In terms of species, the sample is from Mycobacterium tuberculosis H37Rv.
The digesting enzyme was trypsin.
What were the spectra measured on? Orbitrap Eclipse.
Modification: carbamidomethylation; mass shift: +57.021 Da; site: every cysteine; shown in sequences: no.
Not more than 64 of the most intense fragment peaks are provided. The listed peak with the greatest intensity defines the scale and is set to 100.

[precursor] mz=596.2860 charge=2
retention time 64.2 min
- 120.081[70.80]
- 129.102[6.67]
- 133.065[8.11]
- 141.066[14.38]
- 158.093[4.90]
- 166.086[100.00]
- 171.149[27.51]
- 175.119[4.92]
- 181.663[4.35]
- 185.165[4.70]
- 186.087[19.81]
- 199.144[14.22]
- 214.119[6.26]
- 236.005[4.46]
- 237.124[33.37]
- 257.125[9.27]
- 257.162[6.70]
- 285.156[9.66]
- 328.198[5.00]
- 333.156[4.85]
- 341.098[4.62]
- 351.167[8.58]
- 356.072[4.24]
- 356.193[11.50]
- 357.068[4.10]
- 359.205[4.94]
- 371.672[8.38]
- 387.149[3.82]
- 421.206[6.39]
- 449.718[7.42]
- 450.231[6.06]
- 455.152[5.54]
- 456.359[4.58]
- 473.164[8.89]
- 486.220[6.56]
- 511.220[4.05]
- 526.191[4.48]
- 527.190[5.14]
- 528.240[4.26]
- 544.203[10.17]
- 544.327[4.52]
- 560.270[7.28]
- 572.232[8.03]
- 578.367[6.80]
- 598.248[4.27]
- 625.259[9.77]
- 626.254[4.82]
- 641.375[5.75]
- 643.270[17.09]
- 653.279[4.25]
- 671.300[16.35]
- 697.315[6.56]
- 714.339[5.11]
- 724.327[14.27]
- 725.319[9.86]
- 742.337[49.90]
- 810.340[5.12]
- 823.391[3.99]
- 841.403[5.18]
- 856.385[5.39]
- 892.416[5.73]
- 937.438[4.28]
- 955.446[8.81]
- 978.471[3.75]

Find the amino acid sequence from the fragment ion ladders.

Precursor at m/z 596.2860 and 2+, hence neutral mass 1190.557 Da.

In the y series, reading runs from the C-terminus and begins at water plus a proton (19.018):
y1 166.086: +147.068 = F
y2 237.124: +71.038 = A
y(n) 351.167: +114.043 = a gap consistent with N, or G + G
y(n) 450.231: +99.064 = V
Between the last y ion and the whole peptide (MH+): 741.33 = a stretch of undetermined residues

b ions, from the N-terminus, starting at a proton (1.007):
b2 199.144: +198.137 = a gap consistent with V + V
b(n) 486.220: +287.076 = a stretch of undetermined residues
b(n) 671.300: +185.080 = tentatively A + N, or G + Q, order unknown
b(n) 742.337: +71.037 = A
b(n) 841.403: +99.066 = V
b(n) 955.446: +114.043 = a gap consistent with N, or G + G
Gap between the last b ion and the whole peptide (MH+, less water): 218.11 = tentatively A + F, order unknown

These steps get as far as <gap 198.137><gap 287.076><gap 185.080>AV<gap 114.043>AF, leaving the gaps open.

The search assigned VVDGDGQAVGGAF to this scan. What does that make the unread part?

198.137: VV, 198.137 by calculation
287.076: DGD, 287.075 by calculation
185.080: GQ, 185.080 by calculation
114.043: GG, 114.043 by calculation
Peptide mass: 1190.557 Da (calculated).

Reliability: confident
Assigned peaks: 120.081 is imm. F | 158.093 is int(GQ-CO) | 166.086 is y1 | 171.149 is a2 | 186.087 is int(GQ) | 199.144 is b2 | 214.119 is int(VGG) | 237.124 is y2 | 257.125 is int(GQA) | 285.156 is int(AVGG) | 333.156 is y4-H2O | 351.167 is y4 | 356.193 is int(GQAV) | 387.149 is int(VDGD) | 450.231 is y5 | 486.220 is b5 | 671.300 is b7 | 714.339 is a8 | 724.327 is b8-H2O | 742.337 is b8 | 823.391 is b9-H2O | 841.403 is b9 | 937.438 is b11-H2O | 955.446 is b11